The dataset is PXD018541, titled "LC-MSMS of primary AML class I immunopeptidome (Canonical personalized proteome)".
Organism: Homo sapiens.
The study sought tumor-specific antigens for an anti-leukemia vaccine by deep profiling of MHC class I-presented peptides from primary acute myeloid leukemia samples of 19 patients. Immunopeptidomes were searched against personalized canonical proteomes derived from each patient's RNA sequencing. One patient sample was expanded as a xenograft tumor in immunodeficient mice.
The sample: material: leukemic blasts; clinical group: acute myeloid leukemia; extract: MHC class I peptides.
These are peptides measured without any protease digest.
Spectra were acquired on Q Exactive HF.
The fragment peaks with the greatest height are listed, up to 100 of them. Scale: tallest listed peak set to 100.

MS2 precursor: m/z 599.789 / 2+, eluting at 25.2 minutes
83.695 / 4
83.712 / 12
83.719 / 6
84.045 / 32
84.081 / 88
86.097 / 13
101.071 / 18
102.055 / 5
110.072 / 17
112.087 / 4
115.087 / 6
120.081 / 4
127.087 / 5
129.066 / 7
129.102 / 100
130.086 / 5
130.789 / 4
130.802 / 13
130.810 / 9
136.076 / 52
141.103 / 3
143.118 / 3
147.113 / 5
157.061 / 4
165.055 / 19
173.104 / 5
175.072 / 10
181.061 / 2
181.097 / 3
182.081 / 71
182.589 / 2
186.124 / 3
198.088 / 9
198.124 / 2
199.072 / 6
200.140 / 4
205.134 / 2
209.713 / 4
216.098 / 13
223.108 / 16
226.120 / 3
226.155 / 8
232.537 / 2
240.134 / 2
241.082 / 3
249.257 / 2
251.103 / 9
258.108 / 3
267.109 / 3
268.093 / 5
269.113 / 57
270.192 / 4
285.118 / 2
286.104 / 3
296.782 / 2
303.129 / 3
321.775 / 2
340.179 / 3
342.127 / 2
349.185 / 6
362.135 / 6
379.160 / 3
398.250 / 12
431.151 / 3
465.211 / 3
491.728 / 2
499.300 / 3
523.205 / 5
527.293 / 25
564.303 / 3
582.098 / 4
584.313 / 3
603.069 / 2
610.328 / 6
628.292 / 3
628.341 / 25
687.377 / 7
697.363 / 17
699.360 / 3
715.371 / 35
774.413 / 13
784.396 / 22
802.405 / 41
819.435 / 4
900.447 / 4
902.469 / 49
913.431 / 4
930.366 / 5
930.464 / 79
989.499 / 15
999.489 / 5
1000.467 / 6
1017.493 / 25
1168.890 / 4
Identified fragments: 930.464 b8 | 182.081 y1 | 269.113 y2 | 136.076 immonium Y | 902.469 a8 | 802.405 b7 | 715.371 b6 | 84.045 immonium E-H2O | 628.341 b5 | 1017.493 b9 | 527.293 b4 | 784.396 b7-H2O | 101.071 immonium Q | 697.363 b6-H2O | 989.499 a9 | 216.098 internal SQ | 86.097 immonium L/I | 774.413 a7 | 398.250 b3 | 175.072 internal SS | 198.088 internal SQ-H2O | 251.103 y2-H2O | 687.377 a6 | 1000.467 b9-NH3 | 610.328 b5-H2O | 349.185 b6-H2O++ | 102.055 immonium E | 999.489 b9-H2O | 157.061 internal SS-H2O | 112.087 immonium R-NH3 | 913.431 b8-NH3 | 270.192 b2 | 499.300 a4 | 258.108 internal QE | 379.160 y3-H2O | 303.129 internal SSQ | 285.118 internal SSQ-H2O
Putative IDs:
  RLQETSSQSY 0.99
Molecular formula: C49H79N15O20
Bonds covered: 8 of 9
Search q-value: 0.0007
Protein's organism: Homo sapiens
Residues the ladder does not order: R1-L2